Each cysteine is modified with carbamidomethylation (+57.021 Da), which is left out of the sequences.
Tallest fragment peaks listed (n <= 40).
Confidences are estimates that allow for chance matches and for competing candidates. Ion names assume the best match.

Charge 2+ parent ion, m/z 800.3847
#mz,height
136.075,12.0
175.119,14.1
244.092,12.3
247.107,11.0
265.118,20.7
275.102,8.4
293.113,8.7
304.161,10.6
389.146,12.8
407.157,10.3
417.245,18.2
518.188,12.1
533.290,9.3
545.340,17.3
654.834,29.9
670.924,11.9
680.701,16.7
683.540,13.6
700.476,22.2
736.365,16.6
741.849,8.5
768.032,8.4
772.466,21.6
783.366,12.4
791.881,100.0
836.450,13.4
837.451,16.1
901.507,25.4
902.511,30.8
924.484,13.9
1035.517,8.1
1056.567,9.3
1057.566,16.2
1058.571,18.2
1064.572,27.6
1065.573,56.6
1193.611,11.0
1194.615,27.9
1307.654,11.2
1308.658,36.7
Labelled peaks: 1064.572 [y8]; 901.507 [y7]; 772.466 [y6]; 265.118 [a2]; 417.245 [y3]; 545.340 [y4]; 175.119 [y1]; 389.146 [b3-18]; 244.092 [internal-NE]; 518.188 [b4-18]; 136.075 [imm. Y]; 1307.654 [y10]; 1193.611 [y9]; 304.161 [y2]; 407.157 [b3]; 293.113 [b2]; 275.102 [b2-18]
Call: EYNEYENIKLER (0.99)
Elemental formula: C70H106N18O25
Monoisotopic mass: 1598.7577 Da
Precursor error: -1.8 ppm
Intensity explained: 33%
Backbone bonds with an ion: 9 of 11
Organism: Homo sapiens
Precursor neutral mass: 1598.755 Da
Stretches of unproven order: E1-Y2, N7-I8

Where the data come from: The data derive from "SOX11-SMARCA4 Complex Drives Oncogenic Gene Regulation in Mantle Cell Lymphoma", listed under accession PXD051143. Sample organism: Homo sapiens. Experimental condition: strain: JVM2; material: nuclear protein extract; genotype: BioID2 only (control); treatment: doxycycline 0.1 ug/mL and biotin 50 uM; time: 24 h; extract: streptavidin pull-down of biotinylated proteins. For digestion, trypsin was used. The instrument was Orbitrap Fusion Lumos, and the fragmentation method was HCD.